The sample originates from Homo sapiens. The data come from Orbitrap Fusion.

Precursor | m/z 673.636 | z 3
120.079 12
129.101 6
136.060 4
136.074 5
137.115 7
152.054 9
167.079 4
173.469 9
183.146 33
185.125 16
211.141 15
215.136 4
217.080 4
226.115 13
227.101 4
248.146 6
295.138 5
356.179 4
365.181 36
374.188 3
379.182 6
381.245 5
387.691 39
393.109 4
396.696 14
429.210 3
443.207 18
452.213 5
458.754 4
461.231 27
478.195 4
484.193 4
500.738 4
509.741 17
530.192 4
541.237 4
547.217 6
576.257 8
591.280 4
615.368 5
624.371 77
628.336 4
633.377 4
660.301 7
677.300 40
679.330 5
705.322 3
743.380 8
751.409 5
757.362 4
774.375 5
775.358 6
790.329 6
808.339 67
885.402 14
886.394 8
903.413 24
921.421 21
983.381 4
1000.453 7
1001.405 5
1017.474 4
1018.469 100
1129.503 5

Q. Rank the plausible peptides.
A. EK[Label:13C(6)15N(2)]DDLS[Phospho]PQPLMTDFER[Label:13C(6)15N(4)]
How sure: 0.99

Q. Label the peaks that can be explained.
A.
* 185.125 = y1
* 461.231 = y3
* 576.257 = y4
* 677.300 = y5
* 808.339 = y6
* 921.421 = y7
* 1018.469 = y8
* 509.741 = y8^2
* 1001.405 = b8
* 790.329 = y6-H2O
* 1129.503 = y9-NH3
* 248.146 = b2-H2O
* 478.195 = b4-H2O
* 591.280 = b5-H2O
* 775.358 = b7-H3PO4
* 903.413 = b8-H3PO4
* 983.381 = b8-H2O
* 452.213 = b8-H3PO4^2
* 1000.453 = b9-H3PO4
* 500.738 = b9-H3PO4^2
* 183.146 = PL-CO internal
* 211.141 = PL internal
* 217.080 = TD internal
* 226.115 = PQ internal
* 393.109 = S[Phospho]PQ internal
* 705.322 = PLMTDF internal
* 120.079 = F immonium

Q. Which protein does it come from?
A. Intermembrane lipid transfer protein VPS13D (VPS13D, Q5THJ4), residues 1133 to 1148.

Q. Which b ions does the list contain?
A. b8.

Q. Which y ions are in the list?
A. y1, y3, y4, y5, y6, y7 and y8.